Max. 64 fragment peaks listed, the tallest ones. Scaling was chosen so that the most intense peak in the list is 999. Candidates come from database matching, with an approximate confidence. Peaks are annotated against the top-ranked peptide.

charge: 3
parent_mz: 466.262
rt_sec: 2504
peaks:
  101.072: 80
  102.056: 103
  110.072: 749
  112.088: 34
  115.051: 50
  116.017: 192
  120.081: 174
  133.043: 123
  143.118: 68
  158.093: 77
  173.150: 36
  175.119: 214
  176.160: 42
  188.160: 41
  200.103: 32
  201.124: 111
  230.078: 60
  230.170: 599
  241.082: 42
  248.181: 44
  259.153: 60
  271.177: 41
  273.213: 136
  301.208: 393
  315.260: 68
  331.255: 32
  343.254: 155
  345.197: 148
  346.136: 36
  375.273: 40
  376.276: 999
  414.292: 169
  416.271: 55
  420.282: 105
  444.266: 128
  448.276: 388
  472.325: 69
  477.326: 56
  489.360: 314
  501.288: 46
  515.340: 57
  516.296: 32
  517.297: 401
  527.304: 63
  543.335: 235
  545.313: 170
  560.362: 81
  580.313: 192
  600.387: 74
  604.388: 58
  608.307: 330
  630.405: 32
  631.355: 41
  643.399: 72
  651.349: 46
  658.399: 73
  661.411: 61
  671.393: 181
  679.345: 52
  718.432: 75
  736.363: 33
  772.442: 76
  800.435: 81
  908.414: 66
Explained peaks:
376.276: y_1
489.360: y_2
604.388: y_3
661.411: y_4
718.432: y_5
301.208: b_1
448.276: b_2
608.307: b_3
679.345: b_4
736.363: b_5
908.414: b_7
643.399: y_4-H2O
772.442: y_6-NH3
273.213: a_1
420.282: a_2
580.313: a_3
651.349: a_4
115.051: GG internal
230.078: GGD internal
120.081: immonium F
133.043: immonium C(cam)
230.170: tag ion
Candidate: (tmt)-AFC(cam)AGGDIK(tmt), 99%
Elemental formula: C56[13C]8H103N13[15N]2O17S; Cleavages seen: 8 of 8; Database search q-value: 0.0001; Protein match: 3-hydroxyisobutyryl-CoA hydrolase, mitochondrial (Hibch, Q8QZS1); Organism: Mus musculus

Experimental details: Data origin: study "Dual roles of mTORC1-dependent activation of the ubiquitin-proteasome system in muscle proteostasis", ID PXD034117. The origin of the sample is Mus musculus. Experimental condition: material: skeletal muscle. Peptides were produced with trypsin as the protease. Acquired on Q Exactive HF.